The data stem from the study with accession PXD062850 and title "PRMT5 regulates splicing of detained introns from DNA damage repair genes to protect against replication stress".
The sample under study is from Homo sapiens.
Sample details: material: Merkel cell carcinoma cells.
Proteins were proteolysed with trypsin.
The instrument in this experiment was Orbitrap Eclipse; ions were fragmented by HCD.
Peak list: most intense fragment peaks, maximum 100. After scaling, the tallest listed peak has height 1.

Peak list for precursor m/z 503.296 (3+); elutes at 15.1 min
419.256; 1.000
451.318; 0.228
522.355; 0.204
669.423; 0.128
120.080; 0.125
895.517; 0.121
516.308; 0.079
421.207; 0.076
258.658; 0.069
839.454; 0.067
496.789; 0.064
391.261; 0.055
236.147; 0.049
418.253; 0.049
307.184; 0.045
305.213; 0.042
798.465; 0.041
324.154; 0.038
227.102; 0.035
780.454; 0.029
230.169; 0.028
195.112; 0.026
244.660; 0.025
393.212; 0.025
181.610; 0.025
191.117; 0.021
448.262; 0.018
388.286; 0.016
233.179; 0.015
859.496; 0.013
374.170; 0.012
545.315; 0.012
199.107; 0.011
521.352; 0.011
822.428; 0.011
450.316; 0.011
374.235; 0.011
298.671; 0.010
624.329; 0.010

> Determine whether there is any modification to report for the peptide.
Yes, a TMTpro tag on the N-terminus and a TMTpro tag on K8.

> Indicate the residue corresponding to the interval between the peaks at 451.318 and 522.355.
The peaks are 71.037 apart, matching alanine (A) with residue mass 71.037.

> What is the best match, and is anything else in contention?
(tmtpro)-NPPPEFAK(tmtpro)
Estimated confidence: confident, 99%

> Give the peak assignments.
F immonium	120.080
internal-PP	195.112
internal-PE-CO	199.107
internal-PE	227.102
intact tag	305.213
internal-PPE	324.154
internal-PEF	374.170
a1	391.261
b1	419.256
internal-PPPE	421.207
y5++	448.262
y1	451.318
y6++	496.789
b2	516.308
y2	522.355
y7++	545.315
y3	669.423
y4-H2O	780.454
y4	798.465
b5-NH3	822.428
b5	839.454
y5	895.517